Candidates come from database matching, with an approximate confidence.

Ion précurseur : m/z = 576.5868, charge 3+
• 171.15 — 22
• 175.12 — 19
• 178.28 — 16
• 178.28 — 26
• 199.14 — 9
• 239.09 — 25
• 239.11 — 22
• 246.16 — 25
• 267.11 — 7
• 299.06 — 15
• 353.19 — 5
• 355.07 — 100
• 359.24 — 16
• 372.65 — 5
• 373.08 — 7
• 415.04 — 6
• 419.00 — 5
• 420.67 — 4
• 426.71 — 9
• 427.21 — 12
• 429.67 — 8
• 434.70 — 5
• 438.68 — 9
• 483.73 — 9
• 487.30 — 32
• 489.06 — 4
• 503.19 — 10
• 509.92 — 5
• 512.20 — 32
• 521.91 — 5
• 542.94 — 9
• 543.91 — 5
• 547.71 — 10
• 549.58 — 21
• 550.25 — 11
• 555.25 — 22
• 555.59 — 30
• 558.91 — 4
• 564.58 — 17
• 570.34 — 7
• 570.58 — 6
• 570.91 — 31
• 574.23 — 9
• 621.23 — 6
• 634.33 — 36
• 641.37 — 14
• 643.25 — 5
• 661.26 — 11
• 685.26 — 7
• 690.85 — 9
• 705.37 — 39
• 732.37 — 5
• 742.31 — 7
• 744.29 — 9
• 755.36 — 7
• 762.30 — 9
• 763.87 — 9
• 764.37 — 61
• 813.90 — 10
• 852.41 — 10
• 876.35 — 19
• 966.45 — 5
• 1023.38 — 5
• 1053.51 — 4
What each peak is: y_1 +R at 175.12; y_2 +A at 246.16; y_3 +L at 359.24; y_4 +Q at 487.30; y_5 +M[Oxidation] at 634.33; y_6 +A at 705.37; y_6++ at 353.19; y_7 +M[Oxidation] at 852.41; y_7++ at 426.71; y_8 +N at 966.45; y_8++ at 483.73; b_2 +TH at 239.11; b_5 +GDY at 574.23; b_6 +S at 661.26; b_7 +T at 762.30; b_8 +N at 876.35; b_8++ at 438.68; b_9 +M[Oxidation] at 1023.38; b_9++ at 512.20; b_10++ +A at 547.71; b_11++ +M[Oxidation] at 621.23; b_12++ +Q at 685.26; y_5-CH4SO at 570.34; y_6-CH4SO at 641.37; b_6-H2O at 643.25; b_7-H2O at 744.29; b_7-H2O++ at 372.65; b_8-H2O++ at 429.67; b_9-H2O++ at 503.19; precursor-CH4SO+++ at 555.25; precursor-H2O+++ at 570.58; precursor-NH3+++ at 570.91; precursor-CH4SO+++ isotope at 555.59
Proposed peptide: THGDYSTNM[Oxidation]AM[Oxidation]QLAR
Chance of being right: 0.99
Calculated mass: 1726.7403 Da; Matched intensity: 52%; Bond coverage: 11 of 14; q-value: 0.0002; Protein match: Arginine--tRNA ligase (argS, P46906); Protein positions: 42-56; Protein's organism: Bacillus subtilis; Residues whose order the peaks leave open: T1-H2, G3-Y5

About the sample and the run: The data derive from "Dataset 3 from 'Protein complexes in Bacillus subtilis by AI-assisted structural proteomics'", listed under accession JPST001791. Origin (species): Bacillus subtilis subsp. subtilis str. 168. Conditions of this sample: strain: 168; material: cells, soluble proteome; treatment: in-cell crosslinking with DSSO; extract: crosslinked peptides enriched by cation exchange and size exclusion chromatography. The peptides result from digestion with trypsin. The mass spectrometer was Orbitrap Fusion Lumos.